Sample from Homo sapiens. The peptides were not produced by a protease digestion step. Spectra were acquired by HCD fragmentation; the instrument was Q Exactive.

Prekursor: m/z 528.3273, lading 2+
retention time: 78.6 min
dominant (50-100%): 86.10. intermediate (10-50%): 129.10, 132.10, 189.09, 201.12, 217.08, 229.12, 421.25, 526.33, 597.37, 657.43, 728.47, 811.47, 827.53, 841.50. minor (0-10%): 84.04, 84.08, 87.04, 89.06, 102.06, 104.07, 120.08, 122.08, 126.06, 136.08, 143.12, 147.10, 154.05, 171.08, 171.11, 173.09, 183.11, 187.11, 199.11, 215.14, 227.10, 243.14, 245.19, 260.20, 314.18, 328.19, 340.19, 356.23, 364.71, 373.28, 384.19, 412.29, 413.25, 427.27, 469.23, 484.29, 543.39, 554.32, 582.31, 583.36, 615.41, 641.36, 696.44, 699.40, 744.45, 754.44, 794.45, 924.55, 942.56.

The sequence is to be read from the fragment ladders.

At charge 2+, a precursor m/z of 528.3273 gives a neutral mass of 1054.640 Da.

y-ion ladder, read starting at the C-terminus, from H2O plus a proton (19.018):
y1 132.10: +113.08 = L/I
y2 245.19: +113.09 = L/I
y? 543.39: +298.20 = a gap, left open
y? 657.43: +114.04 = N
y? 728.47: +71.04 = A
y? 827.53: +99.06 = V
y? 942.56: +115.03 = D
Step from the last y ion to MH+: 113.09 = L/I

Reading the b ions from the N-terminus, with a proton (1.007) as the start:
b2 229.12: +228.11 = perhaps D + L/I, or E + V, or M + P (order unknown)
b3 328.19: +99.07 = V
b? 641.36: +313.17 = a gap, left open
b? 754.44: +113.08 = L/I
b? 811.47: +57.03 = G
b? 924.55: +113.08 = L/I
Step from the final b ion to the whole peptide (MH+ - H2O): 113.09 = L/I

The complement of y 543.39 lies 128.10 from b 641.36: K

Peptide: LDVANKIGII | calculated mass: 1054.639 Da. Telling L from I takes more than these masses.

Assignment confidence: near certain
Explained peaks: [(84.08, "imm(K-NH3)"), (86.10, "imm(L/I)"), (132.10, "y1+"), (143.12, "internal VA-CO"), (171.11, "internal VA"), (201.12, "a2+"), (229.12, "b2+"), (245.19, "y2+"), (314.18, "internal ANK"), (328.19, "b3+"), (356.23, "y7-NH3++"), (412.29, "internal KIGI"), (413.25, "internal VANK"), (427.27, "internal ANKI"), (543.39, "y5+"), (641.36, "b6+"), (657.43, "y6+"), (728.47, "y7+"), (754.44, "b7+"), (811.47, "b8+"), (827.53, "y8+"), (924.55, "b9+"), (942.56, "y9+")]